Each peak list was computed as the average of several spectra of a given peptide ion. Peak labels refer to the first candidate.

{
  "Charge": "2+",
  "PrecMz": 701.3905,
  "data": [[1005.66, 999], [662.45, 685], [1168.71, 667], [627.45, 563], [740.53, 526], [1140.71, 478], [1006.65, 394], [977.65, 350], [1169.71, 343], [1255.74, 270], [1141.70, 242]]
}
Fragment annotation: b(9) (1005.66); y(6) (662.45); b(10) (1168.71); b(5) (627.45); b(6) (740.53); b(9) isotope (1006.65); b(10) isotope (1169.71); b(11) (1255.74)
Rank 1: LEDLRIPPAYSK, high, 90%
Modifications: none | Formula: C64H104N16O19 | Calculated monoisotopic mass: 1400.7664 Da | Matched intensity: 81% | Bond coverage: 5 of 11 | Protein's organism: Zea mays | Residues whose order the peaks leave open: L1-R5, P7-A9

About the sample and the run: The sample comes from Zea mays. These are HCD spectra. The fragment scans are low resolution (about ±0.5 m/z).